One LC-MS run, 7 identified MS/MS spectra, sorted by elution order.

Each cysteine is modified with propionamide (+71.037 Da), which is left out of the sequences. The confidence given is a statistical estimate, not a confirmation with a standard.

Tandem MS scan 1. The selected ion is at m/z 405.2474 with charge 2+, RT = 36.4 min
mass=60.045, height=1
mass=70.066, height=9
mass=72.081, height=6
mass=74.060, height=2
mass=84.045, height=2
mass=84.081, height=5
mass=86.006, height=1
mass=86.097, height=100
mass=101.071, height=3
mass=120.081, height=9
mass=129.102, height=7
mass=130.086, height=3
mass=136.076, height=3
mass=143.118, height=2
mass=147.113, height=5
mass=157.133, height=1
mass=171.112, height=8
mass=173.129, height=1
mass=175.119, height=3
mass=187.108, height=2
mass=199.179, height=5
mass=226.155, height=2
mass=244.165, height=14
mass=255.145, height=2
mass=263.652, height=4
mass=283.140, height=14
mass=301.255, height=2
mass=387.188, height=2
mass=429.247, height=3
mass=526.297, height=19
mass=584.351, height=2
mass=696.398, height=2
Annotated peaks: 147.11 = y1 +K, 244.17 = y2 +P, 429.25 = y4 +GQ, 526.30 = y5 +P, 263.65 = y5++, 696.40 = y7 +GL, 171.11 = b2 +LG, 129.10 = y1-H2O, 130.09 = y1-NH3, 226.16 = y2-H2O, 143.12 = a2, 283.14 = int PGQ, 70.07 = immonium P, 84.05 = immonium Q-NH3, 84.08 = immonium K-NH3, 86.10 = immonium L/I, 101.07 = immonium Q
What it could be: {"LGLPGQPK": 0.99}
Intensity explained: 83%
Order not shown by the fragments: G5-Q6

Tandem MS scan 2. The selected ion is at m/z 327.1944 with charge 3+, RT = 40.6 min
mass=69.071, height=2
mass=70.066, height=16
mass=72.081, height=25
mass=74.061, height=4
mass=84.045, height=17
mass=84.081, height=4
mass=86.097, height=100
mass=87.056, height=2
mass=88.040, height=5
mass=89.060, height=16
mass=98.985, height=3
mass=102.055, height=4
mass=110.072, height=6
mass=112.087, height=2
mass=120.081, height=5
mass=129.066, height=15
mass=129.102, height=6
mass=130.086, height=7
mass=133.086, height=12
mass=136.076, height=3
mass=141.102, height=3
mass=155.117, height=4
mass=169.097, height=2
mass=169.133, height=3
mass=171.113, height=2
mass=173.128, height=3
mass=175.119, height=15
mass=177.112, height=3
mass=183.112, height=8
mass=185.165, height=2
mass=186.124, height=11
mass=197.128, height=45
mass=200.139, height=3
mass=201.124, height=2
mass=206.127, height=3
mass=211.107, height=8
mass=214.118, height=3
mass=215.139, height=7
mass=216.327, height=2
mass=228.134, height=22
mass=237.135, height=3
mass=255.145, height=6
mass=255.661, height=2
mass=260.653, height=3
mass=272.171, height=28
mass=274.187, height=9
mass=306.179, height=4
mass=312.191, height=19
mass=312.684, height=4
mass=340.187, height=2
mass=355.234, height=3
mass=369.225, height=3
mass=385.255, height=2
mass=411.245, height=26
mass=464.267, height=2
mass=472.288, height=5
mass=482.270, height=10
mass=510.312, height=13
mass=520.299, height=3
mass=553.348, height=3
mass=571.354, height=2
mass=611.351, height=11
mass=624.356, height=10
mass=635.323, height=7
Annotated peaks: 175.12 = y1 +R, 274.19 = y2 +V, 411.25 = y3 +H, 206.13 = y3++, 510.31 = y4 +V, 255.66 = y4++, 624.36 = y5 +N, 312.68 = y5++, 369.23 = y6++ +L, 102.06 = a1, 215.14 = a2, 72.08 = immonium V, 84.05 = immonium E-H2O, 86.10 = immonium L/I, 87.06 = immonium N, 110.07 = immonium H, 112.09 = immonium R-NH3
What it could be: {"EILNVHVR": 0.99}
Intensity explained: 42%
Order not shown by the fragments: E1-I2

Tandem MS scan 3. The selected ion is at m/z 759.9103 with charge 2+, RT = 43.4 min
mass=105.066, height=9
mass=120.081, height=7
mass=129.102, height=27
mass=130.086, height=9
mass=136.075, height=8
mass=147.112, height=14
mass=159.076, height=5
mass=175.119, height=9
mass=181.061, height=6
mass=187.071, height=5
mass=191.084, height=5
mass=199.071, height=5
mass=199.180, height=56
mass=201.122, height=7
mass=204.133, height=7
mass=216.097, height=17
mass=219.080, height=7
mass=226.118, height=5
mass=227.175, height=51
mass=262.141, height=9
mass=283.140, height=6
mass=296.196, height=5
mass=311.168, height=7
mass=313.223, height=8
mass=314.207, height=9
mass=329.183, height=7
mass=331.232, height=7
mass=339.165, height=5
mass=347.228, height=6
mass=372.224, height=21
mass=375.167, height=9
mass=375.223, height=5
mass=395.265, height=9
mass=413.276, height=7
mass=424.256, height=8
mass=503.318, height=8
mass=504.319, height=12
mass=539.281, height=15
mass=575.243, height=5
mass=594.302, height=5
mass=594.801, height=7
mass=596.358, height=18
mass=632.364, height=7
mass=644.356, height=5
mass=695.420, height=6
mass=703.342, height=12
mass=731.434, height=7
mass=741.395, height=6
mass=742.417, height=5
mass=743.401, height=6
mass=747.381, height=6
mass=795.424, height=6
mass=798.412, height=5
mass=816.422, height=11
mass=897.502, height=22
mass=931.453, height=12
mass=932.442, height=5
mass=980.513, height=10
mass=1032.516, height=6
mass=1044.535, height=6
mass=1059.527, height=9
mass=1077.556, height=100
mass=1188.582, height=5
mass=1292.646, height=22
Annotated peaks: 147.11 = y1 +K, 262.14 = y2 +D, 375.22 = y3 +L, 503.32 = y4 +K, 632.36 = y5 +E, 795.42 = y6 +Y, 1077.56 = y9 +PGQ, 539.28 = y9++, 1292.65 = y11 +SQ, 227.18 = b2 +IL, 314.21 = b3 +S, 129.10 = y1-H2O, 130.09 = y1-NH3, 1188.58 = y10-NH3, 594.30 = y10-H2O++, 594.80 = y10-NH3++, 296.20 = b3-H2O, 424.26 = b4-H2O, 199.18 = a2, 201.12 = int LS, 216.10 = int SQ, 226.12 = int QP, 283.14 = int QPG, 311.17 = int LSQ-H2O, 329.18 = int LSQ, 575.24 = int PGQYE, 703.34 = int PGQYEK, 136.08 = immonium Y
What it could be: {"ILSQPGQYEKLDK": 0.99}
Intensity explained: 60%
Order not shown by the fragments: P5-Q7

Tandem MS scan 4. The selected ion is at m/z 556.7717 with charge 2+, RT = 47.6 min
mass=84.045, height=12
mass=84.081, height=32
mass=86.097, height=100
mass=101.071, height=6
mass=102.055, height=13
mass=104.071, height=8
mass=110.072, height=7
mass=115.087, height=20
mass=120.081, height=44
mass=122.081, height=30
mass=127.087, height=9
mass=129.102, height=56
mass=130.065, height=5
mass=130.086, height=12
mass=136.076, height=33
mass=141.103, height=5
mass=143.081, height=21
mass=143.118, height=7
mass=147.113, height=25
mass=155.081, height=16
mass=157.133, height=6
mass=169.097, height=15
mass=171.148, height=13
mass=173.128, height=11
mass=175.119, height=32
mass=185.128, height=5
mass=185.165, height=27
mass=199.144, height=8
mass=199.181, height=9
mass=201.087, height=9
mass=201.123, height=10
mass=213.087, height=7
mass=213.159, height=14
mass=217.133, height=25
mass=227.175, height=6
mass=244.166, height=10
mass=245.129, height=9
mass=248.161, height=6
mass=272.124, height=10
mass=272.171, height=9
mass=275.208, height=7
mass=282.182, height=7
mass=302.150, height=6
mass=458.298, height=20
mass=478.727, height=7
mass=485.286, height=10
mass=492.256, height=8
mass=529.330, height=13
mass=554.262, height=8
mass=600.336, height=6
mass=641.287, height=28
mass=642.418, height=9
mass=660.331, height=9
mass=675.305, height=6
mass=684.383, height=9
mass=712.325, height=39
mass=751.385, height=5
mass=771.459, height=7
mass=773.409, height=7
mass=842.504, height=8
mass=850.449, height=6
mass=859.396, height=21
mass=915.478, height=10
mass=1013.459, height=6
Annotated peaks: 175.12 = y1 +R, 554.26 = y4 +SYE, 641.29 = y5 +S, 712.33 = y6 +A, 859.40 = y7 +F, 478.73 = y8++ +P, 1013.46 = y9 +G, 129.10 = a2, 302.15 = int GPF, 84.05 = immonium E-H2O, 102.06 = immonium E, 120.08 = immonium F, 136.08 = immonium Y
What it could be: {"VGPFASSYER": 0.99}
Intensity explained: 32%
Order not shown by the fragments: S7-E9

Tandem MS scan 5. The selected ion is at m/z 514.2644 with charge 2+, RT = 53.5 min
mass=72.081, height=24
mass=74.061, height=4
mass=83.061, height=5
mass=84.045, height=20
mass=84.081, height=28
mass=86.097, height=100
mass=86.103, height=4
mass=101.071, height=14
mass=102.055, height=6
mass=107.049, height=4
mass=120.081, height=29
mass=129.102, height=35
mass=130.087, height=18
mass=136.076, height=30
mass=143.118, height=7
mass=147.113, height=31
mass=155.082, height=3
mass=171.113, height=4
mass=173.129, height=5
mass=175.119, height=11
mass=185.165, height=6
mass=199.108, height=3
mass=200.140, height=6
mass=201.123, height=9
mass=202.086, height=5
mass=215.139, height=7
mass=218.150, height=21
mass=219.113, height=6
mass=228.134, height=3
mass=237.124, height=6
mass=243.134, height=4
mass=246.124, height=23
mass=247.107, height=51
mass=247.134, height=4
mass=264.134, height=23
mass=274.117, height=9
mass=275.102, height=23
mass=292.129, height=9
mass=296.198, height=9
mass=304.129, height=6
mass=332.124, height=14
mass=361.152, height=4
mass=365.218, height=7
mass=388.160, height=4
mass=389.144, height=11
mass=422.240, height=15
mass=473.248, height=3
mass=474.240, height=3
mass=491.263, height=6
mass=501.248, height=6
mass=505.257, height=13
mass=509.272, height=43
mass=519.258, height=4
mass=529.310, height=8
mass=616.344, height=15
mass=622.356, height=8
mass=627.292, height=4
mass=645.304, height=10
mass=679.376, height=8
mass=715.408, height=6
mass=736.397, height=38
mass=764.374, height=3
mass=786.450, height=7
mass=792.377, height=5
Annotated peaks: 147.11 = y1 +K, 218.15 = y2 +A, 365.22 = y3 +F, 422.24 = y4 +G, 509.27 = y5 +S, 622.36 = y6 +L, 679.38 = y7 +G, 736.40 = y8 +G, 292.13 = b2 +QY, 519.26 = b5 +GGL, 129.10 = y1-H2O, 130.09 = y1-NH3, 200.14 = y2-H2O, 201.12 = y2-NH3, 491.26 = y5-H2O, 274.12 = b2-H2O, 275.10 = b2-NH3, 332.12 = b3-NH3, 388.16 = b4-H2O, 389.14 = b4-NH3, 501.25 = b5-H2O, 645.30 = b7-H2O, 101.07 = a1, 264.13 = a2, 505.26 = precursor-H2O++, 143.12 = int GL-CO, 171.11 = int GL, 219.11 = int FA, 228.13 = int GGL, 84.05 = immonium Q-NH3, 84.08 = immonium K-NH3, 86.10 = immonium L/I, 120.08 = immonium F, 136.08 = immonium Y
What it could be: {"QYGGLSGFAK": 0.99}
Intensity explained: 71%
Order not shown by the fragments: Q1-Y2

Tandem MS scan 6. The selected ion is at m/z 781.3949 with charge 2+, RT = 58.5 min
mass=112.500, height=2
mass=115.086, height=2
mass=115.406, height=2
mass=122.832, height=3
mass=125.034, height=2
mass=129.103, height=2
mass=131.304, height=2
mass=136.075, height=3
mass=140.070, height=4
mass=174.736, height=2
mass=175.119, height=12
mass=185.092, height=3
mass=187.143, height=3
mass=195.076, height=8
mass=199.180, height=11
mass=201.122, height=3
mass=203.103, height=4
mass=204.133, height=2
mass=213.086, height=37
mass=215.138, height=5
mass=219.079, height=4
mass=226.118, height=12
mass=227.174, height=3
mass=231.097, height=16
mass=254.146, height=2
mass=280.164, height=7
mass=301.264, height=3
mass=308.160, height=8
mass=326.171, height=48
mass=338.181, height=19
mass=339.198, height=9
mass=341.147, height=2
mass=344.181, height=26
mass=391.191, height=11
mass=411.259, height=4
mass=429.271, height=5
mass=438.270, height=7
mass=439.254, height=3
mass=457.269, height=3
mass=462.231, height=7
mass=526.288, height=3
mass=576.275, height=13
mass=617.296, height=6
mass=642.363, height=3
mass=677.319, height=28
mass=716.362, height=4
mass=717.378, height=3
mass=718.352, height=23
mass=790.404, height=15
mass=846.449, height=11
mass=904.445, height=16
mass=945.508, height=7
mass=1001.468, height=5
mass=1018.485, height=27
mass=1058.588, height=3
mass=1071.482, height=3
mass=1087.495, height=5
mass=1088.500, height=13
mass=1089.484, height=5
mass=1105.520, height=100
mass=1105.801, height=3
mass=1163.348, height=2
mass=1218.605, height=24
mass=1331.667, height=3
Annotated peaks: 175.12 = y1 +R, 391.19 = y3 +SE, 462.23 = y4 +A, 576.28 = y5 +N, 677.32 = y6 +T, 790.40 = y7 +L, 904.45 = y8 +N, 1018.49 = y9 +N, 1105.52 = y10 +S, 1218.61 = y11 +I, 231.10 = b2 +ET, 344.18 = b3 +L, 457.27 = b4 +I, 1001.47 = y9-NH3, 1088.50 = y10-NH3, 213.09 = b2-H2O, 326.17 = b3-H2O, 439.25 = b4-H2O, 526.29 = b5-H2O, 203.10 = a2, 429.27 = a4, 187.14 = int TL-CO, 199.18 = int LI-CO, 201.12 = int IS, 215.14 = int TL, 227.17 = int LI
What it could be: {"ETLISNNLTNASER": 0.99}
Intensity explained: 69%
Order not shown by the fragments: E1-T2, S12-E13

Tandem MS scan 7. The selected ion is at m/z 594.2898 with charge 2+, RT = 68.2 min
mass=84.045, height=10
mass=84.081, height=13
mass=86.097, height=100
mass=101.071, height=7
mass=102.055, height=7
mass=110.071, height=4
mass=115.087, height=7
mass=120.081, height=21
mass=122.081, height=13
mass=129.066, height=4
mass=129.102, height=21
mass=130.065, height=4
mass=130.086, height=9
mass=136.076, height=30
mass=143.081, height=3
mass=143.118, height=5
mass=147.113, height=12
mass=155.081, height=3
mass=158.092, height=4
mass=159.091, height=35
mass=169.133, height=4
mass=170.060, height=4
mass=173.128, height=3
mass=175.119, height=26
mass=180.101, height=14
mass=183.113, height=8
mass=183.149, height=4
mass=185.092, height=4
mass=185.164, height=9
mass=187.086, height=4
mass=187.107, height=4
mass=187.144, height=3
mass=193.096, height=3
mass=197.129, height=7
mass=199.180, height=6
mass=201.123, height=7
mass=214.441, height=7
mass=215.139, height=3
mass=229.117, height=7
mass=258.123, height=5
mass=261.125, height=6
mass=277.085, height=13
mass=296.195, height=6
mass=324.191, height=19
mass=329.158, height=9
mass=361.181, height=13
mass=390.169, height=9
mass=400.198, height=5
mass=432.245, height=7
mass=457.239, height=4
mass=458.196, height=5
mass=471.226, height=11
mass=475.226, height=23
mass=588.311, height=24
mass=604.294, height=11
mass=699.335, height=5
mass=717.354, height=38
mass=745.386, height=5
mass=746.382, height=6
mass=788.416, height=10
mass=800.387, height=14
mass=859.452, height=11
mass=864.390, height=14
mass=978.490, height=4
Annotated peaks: 175.12 = y1 +R, 361.18 = y3 +GE, 475.23 = y4 +N, 588.31 = y5 +L, 717.35 = y6 +E, 864.39 = y7 +M[Oxidation], 324.19 = b3 +[Gln->pyro-Glu]-QVI, 471.23 = b4 +M[Oxidation], 158.09 = y1-NH3, 458.20 = y4-NH3, 699.34 = y6-H2O, 800.39 = y7-CH4SO, 193.10 = b2-H2O, 84.05 = a1, 183.11 = a2, 296.20 = a3, 261.13 = int IM[Oxidation], 277.09 = int M[Oxidation]E, 390.17 = int IM[Oxidation]E, 86.10 = immonium L/I, 101.07 = immonium Q, 102.06 = immonium E
What it could be: {"[Gln->pyro-Glu]-QVIM[Oxidation]ELNGER": 0.99}
Intensity explained: 51%
Order not shown by the fragments: Q1-I3, G8-E9

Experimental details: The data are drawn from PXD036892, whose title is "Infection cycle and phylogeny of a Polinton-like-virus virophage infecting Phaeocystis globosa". The study isolates and characterises a virophage (PgVV-14T) that co-infects the alga Phaeocystis globosa together with the giant virus PgV-14T. Proteomics was done on purified viral particles, a virophage-only lysate, and infected versus control cells at early, middle and late infection (4, 6 and 8 h). The sample: method: Q Exactive HF. The protein sample was treated with trypsin for digestion. Ion dissociation was performed by HCD.